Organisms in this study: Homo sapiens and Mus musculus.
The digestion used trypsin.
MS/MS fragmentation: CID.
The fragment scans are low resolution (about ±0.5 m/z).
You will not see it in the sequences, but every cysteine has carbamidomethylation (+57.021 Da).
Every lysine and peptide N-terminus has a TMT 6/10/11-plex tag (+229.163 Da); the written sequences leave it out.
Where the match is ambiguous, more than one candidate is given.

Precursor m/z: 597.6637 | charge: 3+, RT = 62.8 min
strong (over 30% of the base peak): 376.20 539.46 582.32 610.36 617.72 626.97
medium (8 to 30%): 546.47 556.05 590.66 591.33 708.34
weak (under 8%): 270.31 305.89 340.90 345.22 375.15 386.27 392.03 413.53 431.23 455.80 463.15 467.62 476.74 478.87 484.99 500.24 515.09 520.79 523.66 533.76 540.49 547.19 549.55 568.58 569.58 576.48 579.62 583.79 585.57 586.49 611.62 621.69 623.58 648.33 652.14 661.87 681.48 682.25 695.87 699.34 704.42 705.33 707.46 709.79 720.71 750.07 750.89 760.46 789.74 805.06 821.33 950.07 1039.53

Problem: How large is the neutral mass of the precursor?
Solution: Using (m/z − 1.00728) × 3, the mass is 1789.969 Da.

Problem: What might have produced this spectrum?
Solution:
#1 EMLTTFGTAAYK (confidence 99%)

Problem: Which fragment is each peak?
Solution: b9-H2O++ (582.32), b10++ (626.97), y2 (539.46), b10-H2O++ (617.72), y1 (376.20), y3 (610.36), b11++ (708.34), b8++ (556.05), b9++ (591.33), y4 (681.48), b4 (704.42), y2 iso1 (540.49)

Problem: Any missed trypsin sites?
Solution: Missed sites: 0.

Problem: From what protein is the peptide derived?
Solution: E3 ubiquitin-protein ligase UBR2 (Ubr2, Q6WKZ8, Mus musculus), residues 1303 to 1314.